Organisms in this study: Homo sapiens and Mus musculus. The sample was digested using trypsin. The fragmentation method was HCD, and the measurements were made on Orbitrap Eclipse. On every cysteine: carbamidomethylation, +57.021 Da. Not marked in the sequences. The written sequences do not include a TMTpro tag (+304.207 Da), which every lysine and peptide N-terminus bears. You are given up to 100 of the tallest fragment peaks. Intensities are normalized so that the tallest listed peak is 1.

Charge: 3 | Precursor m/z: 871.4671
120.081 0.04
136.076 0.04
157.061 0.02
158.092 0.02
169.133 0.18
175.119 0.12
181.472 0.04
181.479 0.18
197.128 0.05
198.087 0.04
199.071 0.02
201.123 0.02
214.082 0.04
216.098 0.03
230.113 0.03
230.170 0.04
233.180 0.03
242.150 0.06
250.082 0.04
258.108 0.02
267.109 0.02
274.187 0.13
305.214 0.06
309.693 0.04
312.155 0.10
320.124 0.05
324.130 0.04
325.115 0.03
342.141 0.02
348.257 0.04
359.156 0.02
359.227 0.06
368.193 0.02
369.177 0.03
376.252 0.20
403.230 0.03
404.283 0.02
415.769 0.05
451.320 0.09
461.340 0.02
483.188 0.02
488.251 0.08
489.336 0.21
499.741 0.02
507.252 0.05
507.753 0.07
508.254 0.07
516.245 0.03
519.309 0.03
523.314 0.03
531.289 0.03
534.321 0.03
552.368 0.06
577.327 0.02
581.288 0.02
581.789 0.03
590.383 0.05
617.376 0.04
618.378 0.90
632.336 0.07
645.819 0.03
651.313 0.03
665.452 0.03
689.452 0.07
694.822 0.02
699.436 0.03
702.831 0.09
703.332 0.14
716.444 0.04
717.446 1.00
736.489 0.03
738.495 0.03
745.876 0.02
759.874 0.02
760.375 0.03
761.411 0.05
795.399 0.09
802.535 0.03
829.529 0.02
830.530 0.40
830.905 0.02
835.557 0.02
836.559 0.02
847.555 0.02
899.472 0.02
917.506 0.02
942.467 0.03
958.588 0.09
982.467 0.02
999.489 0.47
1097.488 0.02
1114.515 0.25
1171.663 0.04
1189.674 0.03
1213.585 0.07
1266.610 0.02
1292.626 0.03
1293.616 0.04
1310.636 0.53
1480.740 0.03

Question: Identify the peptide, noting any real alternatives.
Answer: AIEVLQSSGLPVDGFYTQEVR - 99%

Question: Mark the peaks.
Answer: {"Imm-F": 120.081, "Imm-Y": 136.076, "y_1-NH3": 158.092, "int PV-CO": 169.133, "y_1": 175.119, "int PV": 197.128, "int QS-H2O": 198.087, "int QS": 216.098, "int TQ": 230.113, "int LQ": 242.150, "int QE": 258.108, "y_2": 274.187, "tag ion": 305.214, "int PVD": 312.155, "int DGF": 320.124, "a_1": 348.257, "int TQE": 359.156, "int PVDG": 369.177, "b_1": 376.252, "y_3": 403.230, "a_2": 461.340, "int DGFY": 483.188, "b_2": 489.336, "int PVDGF": 516.245, "y_4": 531.289, "a_3": 590.383, "b_3": 618.378, "y_5": 632.336, "a_4": 689.452, "b_4-H2O": 699.436, "b_4": 717.446, "y_6": 795.399, "a_5": 802.535, "b_5": 830.530, "y_7": 942.467, "b_6": 958.588, "y_8-NH3": 982.467, "y_8": 999.489, "y_9-NH3": 1097.488, "y_9": 1114.515, "b_9-H2O": 1171.663, "b_9": 1189.674, "y_10": 1213.585, "y_11-H2O": 1292.626, "y_11-NH3": 1293.616, "y_11": 1310.636, "y_13": 1480.740}